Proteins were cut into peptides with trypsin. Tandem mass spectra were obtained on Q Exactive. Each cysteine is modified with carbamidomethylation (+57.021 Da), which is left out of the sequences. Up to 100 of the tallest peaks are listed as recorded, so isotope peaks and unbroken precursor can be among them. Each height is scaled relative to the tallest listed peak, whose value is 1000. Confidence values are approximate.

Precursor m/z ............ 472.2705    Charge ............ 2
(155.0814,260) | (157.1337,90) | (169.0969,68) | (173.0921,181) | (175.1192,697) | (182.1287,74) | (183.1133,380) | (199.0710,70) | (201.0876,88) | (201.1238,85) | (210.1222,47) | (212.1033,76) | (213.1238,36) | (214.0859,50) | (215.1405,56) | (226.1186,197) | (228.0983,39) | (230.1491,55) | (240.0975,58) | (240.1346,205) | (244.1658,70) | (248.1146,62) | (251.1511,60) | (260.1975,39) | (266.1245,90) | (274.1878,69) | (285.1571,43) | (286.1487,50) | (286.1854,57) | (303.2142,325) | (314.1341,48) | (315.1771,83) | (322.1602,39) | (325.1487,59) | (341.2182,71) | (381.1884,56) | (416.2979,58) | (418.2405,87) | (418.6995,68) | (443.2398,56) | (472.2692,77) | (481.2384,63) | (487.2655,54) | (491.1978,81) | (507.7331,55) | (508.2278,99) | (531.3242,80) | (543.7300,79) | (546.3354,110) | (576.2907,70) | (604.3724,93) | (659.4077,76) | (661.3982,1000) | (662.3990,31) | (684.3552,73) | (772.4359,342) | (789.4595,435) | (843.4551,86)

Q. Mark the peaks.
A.
175.12	y1 +R
303.21	y2 +K
416.30	y3 +I
604.37	y5 +ST
661.40	y6 +G
789.46	y7 +Q
155.08	b2 +GP
286.19	y2-NH3
772.44	y7-NH3
472.27	parent 2+
215.14	internal-TI
226.12	internal-PQ
662.40	y6 13C

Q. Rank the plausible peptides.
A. GPQGSTIKR [0.99]

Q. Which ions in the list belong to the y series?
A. y1, y2, y3, y5, y6 and y7.

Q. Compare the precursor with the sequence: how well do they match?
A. A theoretical m/z of 472.2696 puts the error at +1.9 ppm.

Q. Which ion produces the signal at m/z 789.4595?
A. m/z 789.4595 is y7: the last 7 residues (QGSTIKR), charge 1+.